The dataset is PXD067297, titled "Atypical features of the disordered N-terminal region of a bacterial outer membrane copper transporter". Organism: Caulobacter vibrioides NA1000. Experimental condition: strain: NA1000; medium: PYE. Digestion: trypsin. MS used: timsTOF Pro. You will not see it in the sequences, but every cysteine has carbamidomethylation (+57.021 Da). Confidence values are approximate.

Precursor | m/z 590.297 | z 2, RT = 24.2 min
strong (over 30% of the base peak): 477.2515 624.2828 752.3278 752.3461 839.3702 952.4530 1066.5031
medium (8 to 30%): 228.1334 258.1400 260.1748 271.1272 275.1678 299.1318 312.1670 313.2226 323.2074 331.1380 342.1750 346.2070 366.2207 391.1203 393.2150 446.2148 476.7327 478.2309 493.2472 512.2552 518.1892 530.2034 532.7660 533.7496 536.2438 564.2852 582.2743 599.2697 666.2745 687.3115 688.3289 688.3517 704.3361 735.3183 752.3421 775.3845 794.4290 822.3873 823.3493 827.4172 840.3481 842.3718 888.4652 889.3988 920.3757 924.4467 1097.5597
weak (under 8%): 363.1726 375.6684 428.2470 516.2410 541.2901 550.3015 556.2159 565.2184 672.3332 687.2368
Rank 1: LNLSQM[+15.9949]MAQK
Est. probability: 60%
Runners-up: LNLSQMM[+15.9949]AQK (35%)
Localization is not certain.
Protein match: Dihydrolipoyl dehydrogenase (CCNA_00346, A0A0H3C3C8) | Location: 79-88 | Species: Caulobacter vibrioides | Precursor neutral mass: 1178.579 Da
Ions assigned under the best match: {"y2": 275.1678, "y3": 346.2070, "y4": 477.2515, "y5": 624.2828, "y6": 752.3421, "y7": 839.3702, "y8": 952.4530, "y8++": 476.7327, "y9": 1066.5031, "y9++": 533.7496, "b2": 228.1334, "b4": 428.2470, "y2-NH3": 258.1400, "y6-NH3": 735.3183, "b3-H2O": 323.2074, "a3": 313.2226}